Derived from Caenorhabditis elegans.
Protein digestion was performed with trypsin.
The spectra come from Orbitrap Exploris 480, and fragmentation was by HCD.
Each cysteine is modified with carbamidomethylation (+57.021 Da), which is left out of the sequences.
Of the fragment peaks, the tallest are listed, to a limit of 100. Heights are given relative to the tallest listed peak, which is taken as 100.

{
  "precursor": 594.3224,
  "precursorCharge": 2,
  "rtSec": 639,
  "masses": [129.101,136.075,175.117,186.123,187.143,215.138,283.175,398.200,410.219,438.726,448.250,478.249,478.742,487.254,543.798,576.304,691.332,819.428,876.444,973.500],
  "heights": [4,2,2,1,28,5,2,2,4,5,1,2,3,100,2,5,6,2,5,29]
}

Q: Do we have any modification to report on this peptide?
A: No modifications to list.

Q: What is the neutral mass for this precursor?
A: Subtract 1.00728 from the m/z and multiply the result by 2: 1186.630 Da.

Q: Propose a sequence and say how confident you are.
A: TIPGKDQATTR
Reliability: almost certain, 99%

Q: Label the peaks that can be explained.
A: 175.12 y1 | 186.12 internal-GK | 187.14 a2 | 215.14 b2 | 283.18 internal-PGK | 398.20 internal-PGKD | 410.22 y7 2+ | 438.73 y8 2+ | 448.25 y4 | 478.25 y9-H2O 2+ | 478.74 y9-NH3 2+ | 487.25 y9 2+ | 543.80 y10 2+ | 576.30 y5 | 691.33 y6 | 819.43 y7 | 876.44 y8 | 973.50 y9